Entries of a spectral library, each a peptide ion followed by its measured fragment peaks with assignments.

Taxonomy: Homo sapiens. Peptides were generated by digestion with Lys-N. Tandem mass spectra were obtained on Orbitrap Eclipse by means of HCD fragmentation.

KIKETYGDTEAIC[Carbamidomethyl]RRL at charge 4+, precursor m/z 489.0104
129.102 <29>
129.114 <2> R immonium
136.075 <33> Y immonium
147.076 <2>
197.165 <5>
229.036 <3>
237.123 <3>
242.187 <3> b2
244.129 <2>
278.179 <3>
337.698 <2>
338.191 <3>
350.705 <6>
359.219 <3>
359.710 <18>
364.702 <3>
368.223 <14>
373.710 <2> b6-NH3^2+
374.211 <3>
394.731 <12> y6^2+
452.234 <3>
453.232 <8>
459.252 <8> y7^2+
460.745 <3>
473.999 <2>
480.254 <4>
480.502 <4>
480.760 <4>
484.752 <9> prec-NH3^4+
485.003 <9> prec-NH3^4+ 13C
509.776 <39> y8^2+
509.864 <2>
510.772 <8>
515.767 <2>
518.260 <3>
518.509 <3>
530.248 <2>
539.257 <23>
560.793 <2>
565.612 <4>
567.289 <20> y9^2+
571.282 <5> y14^3+
571.624 <7>
574.290 <2> b10-H2O^2+
582.356 <3> b5-H2O
583.348 <3> b5-NH3
586.797 <2> y10-H2O^2+
587.305 <10> y4-NH3
594.307 <3>
595.800 <100> y10^2+
600.366 <3> b5
607.342 <3>
609.315 <3>
620.784 <6>
677.332 <23> y11^2+
690.680 <2>
700.397 <6> y5-NH3
727.854 <11> y12^2+
735.833 <3>
771.421 <5> y6-NH3
783.368 <4> y13-H2O^2+
783.883 <3>
792.376 <16> y13^2+
850.454 <2>
ID confidence: 99%